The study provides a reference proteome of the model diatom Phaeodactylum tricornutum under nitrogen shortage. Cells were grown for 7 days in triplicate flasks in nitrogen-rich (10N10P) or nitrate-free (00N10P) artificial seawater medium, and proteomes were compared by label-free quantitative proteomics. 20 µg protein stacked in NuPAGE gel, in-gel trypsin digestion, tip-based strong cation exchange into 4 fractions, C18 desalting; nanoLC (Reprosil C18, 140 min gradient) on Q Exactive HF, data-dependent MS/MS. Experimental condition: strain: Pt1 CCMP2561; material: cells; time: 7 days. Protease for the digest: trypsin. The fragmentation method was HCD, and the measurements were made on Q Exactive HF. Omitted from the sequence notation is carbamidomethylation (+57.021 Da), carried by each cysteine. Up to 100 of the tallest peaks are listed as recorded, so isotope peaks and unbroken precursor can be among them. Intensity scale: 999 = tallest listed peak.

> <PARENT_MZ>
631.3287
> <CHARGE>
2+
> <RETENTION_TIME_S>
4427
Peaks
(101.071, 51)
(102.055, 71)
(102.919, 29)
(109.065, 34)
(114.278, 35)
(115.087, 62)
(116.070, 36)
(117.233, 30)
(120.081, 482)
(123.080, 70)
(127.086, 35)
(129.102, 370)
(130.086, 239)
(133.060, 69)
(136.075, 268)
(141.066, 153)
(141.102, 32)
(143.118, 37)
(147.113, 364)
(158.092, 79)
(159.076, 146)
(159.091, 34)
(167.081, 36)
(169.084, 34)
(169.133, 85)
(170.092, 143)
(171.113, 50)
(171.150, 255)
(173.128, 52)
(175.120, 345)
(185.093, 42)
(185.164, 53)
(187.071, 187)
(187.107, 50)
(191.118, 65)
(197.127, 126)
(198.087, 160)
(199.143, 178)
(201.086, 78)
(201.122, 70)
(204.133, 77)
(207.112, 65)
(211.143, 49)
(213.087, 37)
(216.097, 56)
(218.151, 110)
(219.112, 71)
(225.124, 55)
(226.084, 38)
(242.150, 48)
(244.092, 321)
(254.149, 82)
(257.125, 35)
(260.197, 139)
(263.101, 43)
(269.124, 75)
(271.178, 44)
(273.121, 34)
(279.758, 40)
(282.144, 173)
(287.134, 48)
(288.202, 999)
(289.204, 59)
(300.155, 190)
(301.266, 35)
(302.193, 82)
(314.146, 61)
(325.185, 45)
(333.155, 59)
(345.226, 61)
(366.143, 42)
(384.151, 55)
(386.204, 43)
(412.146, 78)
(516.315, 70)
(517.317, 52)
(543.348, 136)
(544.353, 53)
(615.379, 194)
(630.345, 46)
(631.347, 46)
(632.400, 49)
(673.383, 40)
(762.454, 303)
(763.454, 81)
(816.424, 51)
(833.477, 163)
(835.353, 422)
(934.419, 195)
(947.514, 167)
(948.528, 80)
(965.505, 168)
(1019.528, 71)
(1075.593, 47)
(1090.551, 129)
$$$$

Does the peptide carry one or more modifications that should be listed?
No.

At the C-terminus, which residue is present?
R (arginine).

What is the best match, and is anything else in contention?
ADGANAFVLDLR (almost certain)

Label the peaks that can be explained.
ion	m/z
immonium F	120.081
y1-NH3	158.092
a2	159.076
y1	175.120
b2	187.071
a3	216.097
b3-H2O	226.084
b3	244.092
int. ANA	257.125
y2-NH3	271.178
y2	288.202
y2+i	289.204
int. GANA	314.146
int. NAF	333.155
y3-NH3	386.204
b5-NH3	412.146
y4	516.315
y5	615.379
y6	762.454
y6+i	763.454
y7	833.477
y8	947.514
y10	1075.593

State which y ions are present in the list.
y1, y2, y4, y5, y6, y7, y8 and y10.

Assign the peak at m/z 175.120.
mz=175.120; ion=y1; description=the last residue (R), charge 1+

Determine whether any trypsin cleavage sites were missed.
There are none.